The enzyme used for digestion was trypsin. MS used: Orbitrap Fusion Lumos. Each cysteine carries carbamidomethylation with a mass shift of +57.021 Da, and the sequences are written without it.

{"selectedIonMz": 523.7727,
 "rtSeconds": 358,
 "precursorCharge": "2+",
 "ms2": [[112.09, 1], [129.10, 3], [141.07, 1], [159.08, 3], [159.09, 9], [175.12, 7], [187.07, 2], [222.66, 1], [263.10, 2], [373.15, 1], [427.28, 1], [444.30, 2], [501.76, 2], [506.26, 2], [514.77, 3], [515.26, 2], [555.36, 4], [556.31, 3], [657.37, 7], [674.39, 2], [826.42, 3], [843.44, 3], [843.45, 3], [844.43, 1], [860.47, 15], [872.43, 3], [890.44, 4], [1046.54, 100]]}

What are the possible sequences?
GEWTELRR
Probability correct: 98%

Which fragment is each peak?
112.09	immonium R-NH3
159.08	a2
159.09	immonium W
175.12	y1
187.07	b2
373.15	b3
427.28	y3-NH3
444.30	y3
514.77	precursor-H2O²⁺
515.26	precursor-NH3²⁺
556.31	y4-NH3
657.37	y5-NH3
674.39	y5
843.44	y6-NH3
844.43	a7
860.47	y6
872.43	b7
1046.54	precursor

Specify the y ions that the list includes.
y1, y3, y5 and y6.

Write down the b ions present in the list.
b2, b3 and b7.

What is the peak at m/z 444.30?
m/z 444.30 corresponds to y3, i.e. the last 3 residues (LRR), charge 1+.

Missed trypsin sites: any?
The sequence shows 1: after R7.